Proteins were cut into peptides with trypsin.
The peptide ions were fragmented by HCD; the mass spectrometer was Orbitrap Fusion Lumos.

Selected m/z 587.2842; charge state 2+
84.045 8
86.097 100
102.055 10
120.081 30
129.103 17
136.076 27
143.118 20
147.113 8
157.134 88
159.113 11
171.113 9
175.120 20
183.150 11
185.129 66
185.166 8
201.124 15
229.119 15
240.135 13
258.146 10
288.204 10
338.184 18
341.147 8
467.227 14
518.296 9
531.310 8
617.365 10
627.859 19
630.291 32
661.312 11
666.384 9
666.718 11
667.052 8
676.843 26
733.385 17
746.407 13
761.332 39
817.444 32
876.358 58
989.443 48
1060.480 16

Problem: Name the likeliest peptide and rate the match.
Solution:
* LALDMYEYR (prob. 99%)

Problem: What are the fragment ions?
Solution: 175.12 y1, 338.18 y2, 467.23 y3, 630.29 y4, 761.33 y5, 876.36 y6, 989.44 y7, 1060.48 y8, 185.13 b2, 157.13 a2, 201.12 internal-LD-CO, 229.12 internal-LD, 84.05 E-H2O immonium, 86.10 L/I immonium, 102.06 E immonium, 136.08 Y immonium

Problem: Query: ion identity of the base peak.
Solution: What appears at m/z 86.097 is L/I immonium, namely the immonium ion of leucine or isoleucine.